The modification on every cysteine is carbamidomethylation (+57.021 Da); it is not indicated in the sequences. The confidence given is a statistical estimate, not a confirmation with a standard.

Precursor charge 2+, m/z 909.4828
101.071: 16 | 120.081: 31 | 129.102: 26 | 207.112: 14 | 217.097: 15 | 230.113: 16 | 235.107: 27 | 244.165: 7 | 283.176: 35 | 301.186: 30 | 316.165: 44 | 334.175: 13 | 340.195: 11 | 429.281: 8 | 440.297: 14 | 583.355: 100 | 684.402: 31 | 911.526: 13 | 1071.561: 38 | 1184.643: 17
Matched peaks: [(244.165, "y2"), (301.186, "y3"), (429.281, "y4"), (583.355, "y6"), (684.402, "y7"), (911.526, "y9"), (1071.561, "y10"), (1184.643, "y11"), (235.107, "b2"), (334.175, "b3"), (129.102, "y1-H2O"), (283.176, "y3-H2O"), (217.097, "b2-H2O"), (316.165, "b3-H2O"), (207.112, "a2"), (230.113, "internal TQ"), (340.195, "internal PGKG"), (101.071, "imm. Q"), (120.081, "imm. F")]
Candidates:
1) FSVATQICNITPGKGPK (confident, 99%)
Theoretical neutral mass: 1816.9506 Da; Error: +0.3 ppm; Intensity explained: 97%; Backbone bonds with an ion: 10 of 16; Observed mass: 1816.951 Da; Residues the ladder does not order: F1-S2, A4-Q6, N9-I10, P12-G13, P16-K17

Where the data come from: Organism of origin: Rattus norvegicus. Conditions of this sample: method: nanoLC-MS/MS, data-dependent acquisition, label-free. The peptides result from digestion with trypsin.